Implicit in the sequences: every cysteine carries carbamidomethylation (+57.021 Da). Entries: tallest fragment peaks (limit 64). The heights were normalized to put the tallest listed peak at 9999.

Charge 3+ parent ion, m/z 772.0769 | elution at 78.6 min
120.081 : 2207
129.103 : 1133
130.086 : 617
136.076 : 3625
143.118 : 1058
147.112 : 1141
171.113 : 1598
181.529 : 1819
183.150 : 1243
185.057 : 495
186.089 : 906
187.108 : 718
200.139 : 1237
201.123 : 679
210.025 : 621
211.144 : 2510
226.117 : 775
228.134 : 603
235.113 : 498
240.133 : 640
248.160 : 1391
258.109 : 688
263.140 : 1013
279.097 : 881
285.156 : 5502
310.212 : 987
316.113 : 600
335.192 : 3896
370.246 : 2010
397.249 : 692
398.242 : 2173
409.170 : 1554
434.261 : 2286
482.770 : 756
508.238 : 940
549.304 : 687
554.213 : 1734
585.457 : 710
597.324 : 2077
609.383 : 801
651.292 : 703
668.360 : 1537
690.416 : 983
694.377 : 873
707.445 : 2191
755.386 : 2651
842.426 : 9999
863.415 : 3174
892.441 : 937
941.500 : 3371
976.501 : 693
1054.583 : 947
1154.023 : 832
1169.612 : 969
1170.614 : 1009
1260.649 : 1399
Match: VANLPLVSSTYDLVSSAYVSTK
Match confidence: 99%
Could also be: none
Chemical formula: C104H168N24O35; Mass error: -0.7 ppm; Explained intensity: 74%; Bond coverage: 15 of 21; Species: Mus musculus; Stretches of unproven order: V1-A2, P5-V7, S8-Y11
Peak annotations: y1+ at 147.112; y2+ at 248.160; y3+ at 335.192; y4+ at 434.261; y5+ at 597.324; y6+ at 668.360; y7+ at 755.386; y8+ at 842.426; y9+ at 941.500; y10+ at 1054.583; y11+ at 1169.612; b2+ at 171.113; b3+ at 285.156; b4+ at 398.242; b7+ at 707.445; b12+ at 1260.649; y1-H2O+ at 129.103; y1-NH3+ at 130.086; b7-NH3+ at 690.416; a2+ at 143.118; a4+ at 370.246; int. LP-CO at 183.150; int. AN at 186.089; int. VS at 187.108; int. NL-CO at 200.139; int. LP at 211.144; int. NL at 228.134; int. YV at 263.140; int. YD at 279.097; int. PLV at 310.212; int. SSAY at 409.170; imm. Y at 136.076; y11+ iso1 at 1170.614

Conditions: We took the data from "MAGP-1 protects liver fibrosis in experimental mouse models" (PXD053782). Species sampled: Mus musculus. Sample conditions: material: liver extracellular matrix scaffold; genotype: wild type (Mfap2+/+ littermate); treatment: carbon tetrachloride (CCl4) injection; time: 8 weeks of CCl4; extract: decellularized insoluble matrix, in-solution digest. Protein digestion was performed with trypsin. Tandem mass spectra were obtained on LTQ Orbitrap Elite by means of HCD fragmentation.